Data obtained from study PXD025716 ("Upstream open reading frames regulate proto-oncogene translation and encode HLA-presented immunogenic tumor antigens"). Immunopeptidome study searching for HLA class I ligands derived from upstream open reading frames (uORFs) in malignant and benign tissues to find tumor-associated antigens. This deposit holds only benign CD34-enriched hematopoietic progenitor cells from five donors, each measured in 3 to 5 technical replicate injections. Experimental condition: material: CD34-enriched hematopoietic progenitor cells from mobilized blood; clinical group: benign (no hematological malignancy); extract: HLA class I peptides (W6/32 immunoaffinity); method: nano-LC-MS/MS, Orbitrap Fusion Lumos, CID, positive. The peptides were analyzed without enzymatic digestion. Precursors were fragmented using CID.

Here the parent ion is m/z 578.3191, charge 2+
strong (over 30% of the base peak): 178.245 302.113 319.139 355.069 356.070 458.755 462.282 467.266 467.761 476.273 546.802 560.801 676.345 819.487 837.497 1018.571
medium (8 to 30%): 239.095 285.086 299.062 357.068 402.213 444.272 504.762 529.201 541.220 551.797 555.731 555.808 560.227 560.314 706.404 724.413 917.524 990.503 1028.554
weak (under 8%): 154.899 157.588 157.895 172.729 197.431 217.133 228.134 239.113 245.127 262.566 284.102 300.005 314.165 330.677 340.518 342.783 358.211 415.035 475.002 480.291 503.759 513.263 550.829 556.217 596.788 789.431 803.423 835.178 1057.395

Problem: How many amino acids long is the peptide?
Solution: Length: 9 residues.

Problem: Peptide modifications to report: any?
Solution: No modifications to list.

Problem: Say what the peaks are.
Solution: 319.139: y2, 676.345: y5, 789.431: y6, 917.524: y7, 1018.571: y8, 239.113: b2, 480.291: b4, 724.413: b6, 837.497: b7, 476.273: b8 2+, 302.113: y2-NH3, 462.282: b4-H2O, 560.314: b5-NH3, 706.404: b6-H2O, 819.487: b7-H2O, 467.266: b8-H2O 2+, 467.761: b8-NH3 2+, 217.133: PF-CO internal, 228.134: IN internal, 245.127: PF internal, 358.211: IPF internal

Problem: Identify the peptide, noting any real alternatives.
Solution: HTKIPFINW [0.99]

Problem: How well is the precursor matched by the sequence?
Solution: The calculated m/z comes out at 578.3191, for an error of 0.0 ppm.

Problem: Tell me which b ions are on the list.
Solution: b2, b4, b6, b7 and b8.

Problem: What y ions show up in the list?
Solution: y2, y5, y6, y7 and y8.